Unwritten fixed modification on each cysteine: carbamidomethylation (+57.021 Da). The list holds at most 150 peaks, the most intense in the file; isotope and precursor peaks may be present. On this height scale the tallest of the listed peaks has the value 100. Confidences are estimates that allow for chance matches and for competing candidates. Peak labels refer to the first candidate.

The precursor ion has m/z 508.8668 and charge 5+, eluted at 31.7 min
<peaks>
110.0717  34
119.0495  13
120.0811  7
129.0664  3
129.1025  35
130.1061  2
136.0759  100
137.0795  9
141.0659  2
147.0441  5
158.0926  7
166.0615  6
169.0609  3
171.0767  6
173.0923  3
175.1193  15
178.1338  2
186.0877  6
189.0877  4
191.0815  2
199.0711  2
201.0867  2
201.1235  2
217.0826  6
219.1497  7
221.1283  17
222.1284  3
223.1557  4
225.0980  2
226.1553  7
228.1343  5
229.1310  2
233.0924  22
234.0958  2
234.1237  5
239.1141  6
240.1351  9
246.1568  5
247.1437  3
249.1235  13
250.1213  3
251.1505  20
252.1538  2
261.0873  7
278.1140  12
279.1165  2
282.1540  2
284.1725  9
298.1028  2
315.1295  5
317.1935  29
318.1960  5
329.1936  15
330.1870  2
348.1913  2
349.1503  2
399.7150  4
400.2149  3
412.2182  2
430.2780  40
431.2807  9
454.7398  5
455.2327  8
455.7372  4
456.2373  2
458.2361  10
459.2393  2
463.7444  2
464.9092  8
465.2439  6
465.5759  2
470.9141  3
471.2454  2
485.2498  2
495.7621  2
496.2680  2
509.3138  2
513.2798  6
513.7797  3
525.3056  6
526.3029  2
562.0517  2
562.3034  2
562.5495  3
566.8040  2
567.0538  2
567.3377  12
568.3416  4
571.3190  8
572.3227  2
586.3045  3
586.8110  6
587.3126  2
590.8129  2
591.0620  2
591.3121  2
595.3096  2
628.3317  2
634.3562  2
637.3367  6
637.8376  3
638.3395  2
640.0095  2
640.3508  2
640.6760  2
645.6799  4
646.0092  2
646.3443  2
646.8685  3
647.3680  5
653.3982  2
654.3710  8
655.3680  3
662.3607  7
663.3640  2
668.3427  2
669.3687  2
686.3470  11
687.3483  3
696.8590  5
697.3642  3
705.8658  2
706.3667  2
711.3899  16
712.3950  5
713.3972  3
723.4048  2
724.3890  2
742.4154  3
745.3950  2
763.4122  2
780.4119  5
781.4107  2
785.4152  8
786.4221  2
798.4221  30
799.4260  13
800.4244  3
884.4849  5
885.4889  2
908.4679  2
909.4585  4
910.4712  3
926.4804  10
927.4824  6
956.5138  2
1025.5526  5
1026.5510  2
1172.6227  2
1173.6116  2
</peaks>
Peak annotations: 175.1193 y1, 246.1568 y2, 317.1935 y3, 430.2780 y4, 567.3377 y5, 284.1725 y5(2+), 654.3710 y6, 711.3899 y7, 798.4221 y8, 399.7150 y8(2+), 926.4804 y9, 463.7444 y9(2+), 1025.5526 y10, 513.2798 y10(2+), 1172.6227 y11, 586.8110 y11(2+), 637.3367 y12(2+), 705.8658 y13(2+), 470.9141 y13(3+), 645.6799 y18(3+), 278.1140 b2, 349.1503 b3, 158.0926 y1-NH3, 229.1310 y2-NH3, 780.4119 y8-H2O, 908.4679 y9-H2O, 909.4585 y9-NH3, 454.7398 y9-H2O(2+), 455.2327 y9-NH3(2+), 628.3317 y12-H2O(2+), 696.8590 y13-H2O(2+), 261.0873 b2-NH3, 250.1213 a2, 173.0923 internal-AE-CO, 186.0877 internal-NA, 201.0867 internal-AE, 219.1497 internal-FV-CO, 221.1283 internal-TF-CO, 223.1557 internal-IH-CO, 225.0980 internal-SH, 226.1553 internal-KP, 228.1343 internal-VQ, 239.1141 internal-HT, 247.1437 internal-FV, 249.1235 internal-TF, 251.1505 internal-IH, 315.1295 internal-NAE, 348.1913 internal-TFV, 412.2182 internal-PKN(+0.98)A, 485.2498 internal-HTFV, 525.3056 internal-PKN(+0.98)AI, 662.3607 internal-PKN(+0.98)AIH, 110.0717 Imm-H, 120.0811 Imm-F, 136.0759 Imm-Y, 137.0795 Imm-Y iso1, 252.1538 internal-IH iso1, 279.1165 b2 iso1, 318.1960 y3 iso1, 400.2149 y8(2+) iso1, 431.2807 y4 iso1, 455.7372 y9-NH3(2+) iso1, 456.2373 y9-NH3(2+) iso2, 471.2454 y13(3+) iso1, 513.7797 y10(2+) iso1, 568.3416 y5 iso1, 587.3126 y11(2+) iso1, 637.8376 y12(2+) iso1, 638.3395 y12(2+) iso2, 646.0092 y18(3+) iso1, 646.3443 y18(3+) iso2, 663.3640 internal-PKN(+0.98)AIH iso1, 697.3642 y13-H2O(2+) iso1, 706.3667 y13(2+) iso1, 712.3950 y7 iso1, 713.3972 y7 iso2, 781.4107 y8-H2O iso1, 799.4260 y8 iso1, 800.4244 y8 iso2, 927.4824 y9 iso1, 1026.5510 y10 iso1
Best candidate: YNAEKPKN(+0.98)AIHTFVQSGSHLAAR
ID confidence: 98%
Next best: none
Mods: deamidation on N8; Chemical formula: C112H174N34O34; Share of listed intensity explained: 68%; Protein: Catalase (CAT, P04040); Location: 500-522; Taxon: Homo sapiens; Observed mass: 2539.298 Da; Stretches of unproven order: Y1-N2, E4-K5, P6-I10

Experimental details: organism=Homo sapiens. The proteins underwent trypsin digestion. Note that fragmentation was by HCD.